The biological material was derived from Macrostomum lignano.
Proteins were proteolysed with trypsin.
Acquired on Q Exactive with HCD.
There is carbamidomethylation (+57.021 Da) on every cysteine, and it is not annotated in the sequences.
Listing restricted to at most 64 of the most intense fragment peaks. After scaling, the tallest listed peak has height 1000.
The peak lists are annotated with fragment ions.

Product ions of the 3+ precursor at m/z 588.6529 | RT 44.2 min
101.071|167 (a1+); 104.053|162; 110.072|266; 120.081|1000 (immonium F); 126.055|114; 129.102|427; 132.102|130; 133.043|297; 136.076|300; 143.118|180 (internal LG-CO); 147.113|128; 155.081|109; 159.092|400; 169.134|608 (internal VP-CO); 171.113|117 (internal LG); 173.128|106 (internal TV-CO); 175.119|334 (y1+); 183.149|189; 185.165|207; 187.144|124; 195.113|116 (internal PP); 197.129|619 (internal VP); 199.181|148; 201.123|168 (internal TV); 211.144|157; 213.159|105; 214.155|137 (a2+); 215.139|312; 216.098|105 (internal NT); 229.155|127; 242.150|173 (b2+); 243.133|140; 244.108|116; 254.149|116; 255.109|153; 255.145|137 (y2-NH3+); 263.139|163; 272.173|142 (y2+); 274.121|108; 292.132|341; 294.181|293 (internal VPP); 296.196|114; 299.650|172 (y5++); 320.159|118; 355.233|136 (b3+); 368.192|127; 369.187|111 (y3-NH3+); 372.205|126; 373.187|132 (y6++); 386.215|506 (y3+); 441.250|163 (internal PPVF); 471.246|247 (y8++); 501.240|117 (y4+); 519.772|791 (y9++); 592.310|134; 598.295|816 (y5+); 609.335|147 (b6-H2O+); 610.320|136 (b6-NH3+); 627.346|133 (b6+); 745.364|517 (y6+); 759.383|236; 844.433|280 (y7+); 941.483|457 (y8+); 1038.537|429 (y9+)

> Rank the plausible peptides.
QLLGNTVPPVFPDNPR
Posterior probability: 0.99

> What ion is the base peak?
m/z: 120.081 | Ion: immonium F | Description: the immonium ion of phenylalanine

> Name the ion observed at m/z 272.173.
Ion: y2+. m/z: 272.173. Corresponds to the last 2 residues (PR), charge 1+.